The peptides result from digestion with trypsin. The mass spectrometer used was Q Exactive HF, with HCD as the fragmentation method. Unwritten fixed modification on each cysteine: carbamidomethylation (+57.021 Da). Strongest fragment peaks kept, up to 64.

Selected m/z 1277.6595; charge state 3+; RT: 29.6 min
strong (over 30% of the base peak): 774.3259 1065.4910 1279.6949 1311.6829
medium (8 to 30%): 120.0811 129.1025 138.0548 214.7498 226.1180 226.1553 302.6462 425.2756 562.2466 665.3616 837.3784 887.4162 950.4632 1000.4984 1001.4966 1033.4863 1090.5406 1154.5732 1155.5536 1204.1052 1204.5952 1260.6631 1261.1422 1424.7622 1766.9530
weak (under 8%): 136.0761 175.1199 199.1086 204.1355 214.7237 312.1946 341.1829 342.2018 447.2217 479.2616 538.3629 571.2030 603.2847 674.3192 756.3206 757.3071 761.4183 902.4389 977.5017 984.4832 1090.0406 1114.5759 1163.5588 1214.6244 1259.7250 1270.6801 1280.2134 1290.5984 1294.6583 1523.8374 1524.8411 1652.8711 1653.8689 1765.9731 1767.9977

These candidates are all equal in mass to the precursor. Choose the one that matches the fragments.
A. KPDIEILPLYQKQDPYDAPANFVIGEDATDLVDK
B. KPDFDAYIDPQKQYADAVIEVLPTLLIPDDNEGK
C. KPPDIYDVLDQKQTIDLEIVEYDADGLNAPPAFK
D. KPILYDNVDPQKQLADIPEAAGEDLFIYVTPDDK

B. Per candidate, the matched b and y ions number 3 for A, 24 for B, 1 for C and 3 for D.

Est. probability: 99%
Explained peaks: [(774.3259, "y(7)"), (1311.6829, "y(12)"), (1065.4910, "b(9)"), (950.4632, "b(8)"), (887.4162, "y(8)"), (1424.7622, "y(13)"), (129.1025, "y(1)-H2O"), (1001.4966, "y(9) M+1"), (1000.4984, "y(9)"), (226.1180, "int(PQ)"), (1090.5406, "b(19)^2+ M+1"), (226.1553, "b(2)"), (562.2466, "y(5)"), (425.2756, "int(LPTL)"), (120.0811, "F immonium"), (1033.4863, "b(18)^2+"), (1154.5732, "b(20)^2+"), (837.3784, "b(7)"), (1204.1052, "b(21)^2+"), (136.0761, "Y immonium"), (603.2847, "b(5)"), (757.3071, "y(7)-NH3"), (571.2030, "int(PDDNE)"), (538.3629, "int(PTLLI)"), (1653.8689, "y(15) M+1"), (1294.6583, "y(12)-NH3"), (341.1829, "b(3)"), (1765.9731, "y(16)"), (1214.6244, "y(11)"), (1524.8411, "y(14) M+1"), (1652.8711, "y(15)"), (1523.8374, "y(14)"), (674.3192, "b(6)"), (312.1946, "int(LPT)"), (1090.0406, "b(19)^2+"), (342.2018, "int(VIE)"), (199.1086, "int(PT)"), (204.1355, "y(2)"), (1290.5984, "b(11)"), (447.2217, "y(4)"), (756.3206, "y(7)-H2O")]